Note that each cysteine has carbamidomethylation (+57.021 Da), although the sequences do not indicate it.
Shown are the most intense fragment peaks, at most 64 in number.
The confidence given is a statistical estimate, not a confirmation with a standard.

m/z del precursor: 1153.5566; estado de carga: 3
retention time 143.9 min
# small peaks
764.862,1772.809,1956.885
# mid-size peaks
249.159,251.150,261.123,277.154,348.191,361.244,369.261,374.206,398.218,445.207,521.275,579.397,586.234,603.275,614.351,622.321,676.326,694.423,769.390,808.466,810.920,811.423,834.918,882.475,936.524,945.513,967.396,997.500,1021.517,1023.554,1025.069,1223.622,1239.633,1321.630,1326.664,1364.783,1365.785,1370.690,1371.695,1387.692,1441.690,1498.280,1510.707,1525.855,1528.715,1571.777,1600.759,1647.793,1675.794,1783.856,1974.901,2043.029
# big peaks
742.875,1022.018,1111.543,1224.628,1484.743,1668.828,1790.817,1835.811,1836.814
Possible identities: {"VIRPLDNQSESSDSFDPSPYINDLFTCTIK": "confident, 99%"}
PTMs: only the fixed ones
Monoisotopic mass: 3457.6348 Da
Precursor mass error: +3.8 ppm
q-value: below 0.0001
From protein: Cullin-associated and neddylation-dissociated 1 (CAND1, A0A671W972)
Protein positions: 561-590
Observed mass: 3457.648 Da
Order not fixed by the main ion series: V1-R3, P4-L5, E10-S11, T28-K30
Ions assigned:
249.159 internal YI-28
261.123 internal PY
277.154 internal YI
361.244 y3
369.261 b3
374.206 internal PYI
445.207 internal PSPY
521.275 y4
579.397 b5
603.275 internal PYIND
622.321 y5
694.423 b6
742.875 y12^2
764.862 b14^2
769.390 y6
808.466 b7
834.918 y14^2
882.475 y7
936.524 b8
997.500 y8
1023.554 b9
1111.543 y9
1224.628 y10
1239.633 b11
1326.664 b12
1387.692 y11
1441.690 b13
1484.743 y12
1510.707 b14-18
1528.715 b14
1571.777 y13
1647.793 a15
1668.828 y14
1675.794 b15
1772.809 b16-18
1783.856 y15
1790.817 b16
1956.885 b18-18
1974.901 b18

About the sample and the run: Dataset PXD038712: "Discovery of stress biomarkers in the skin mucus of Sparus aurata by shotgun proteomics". The sample was prepared from Sparus aurata. Conditions of this sample: material: skin mucus; treatment: repeated net-handling. The peptides result from digestion with trypsin. These spectra were measured on Q Exactive.